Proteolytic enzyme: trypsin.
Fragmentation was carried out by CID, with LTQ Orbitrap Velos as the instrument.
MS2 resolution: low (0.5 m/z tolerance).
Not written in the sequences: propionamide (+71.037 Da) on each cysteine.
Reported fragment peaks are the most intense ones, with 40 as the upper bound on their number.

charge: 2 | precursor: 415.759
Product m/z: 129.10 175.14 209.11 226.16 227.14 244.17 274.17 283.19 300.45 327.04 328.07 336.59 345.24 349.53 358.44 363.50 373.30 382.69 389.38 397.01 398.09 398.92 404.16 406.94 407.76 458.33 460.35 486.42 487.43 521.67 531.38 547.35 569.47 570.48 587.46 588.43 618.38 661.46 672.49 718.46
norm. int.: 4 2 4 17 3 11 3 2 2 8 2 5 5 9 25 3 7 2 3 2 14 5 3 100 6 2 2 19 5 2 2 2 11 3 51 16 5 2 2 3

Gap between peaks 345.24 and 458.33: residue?
Difference 113.09, in line with leucine or isoleucine (L/I) (residue mass 113.08).

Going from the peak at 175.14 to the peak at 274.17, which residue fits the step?
Spacing 99.03 -> valine (V), residue mass 99.07.

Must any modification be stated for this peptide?
No, none to report.

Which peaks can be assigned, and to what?
175.14 is y1 | 226.16 is b2-H2O | 244.17 is b2 | 274.17 is y2 | 345.24 is b3 | 349.53 is y6-H2O++ | 358.44 is y6++ | 373.30 is y3 | 406.94 is parent-H2O++ | 458.33 is b4 | 486.42 is y4 | 487.43 is y4 isotope | 569.47 is y5-H2O | 587.46 is y5 | 588.43 is y5 isotope

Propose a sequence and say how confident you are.
DKTLVVR
Confidence: firm, 99%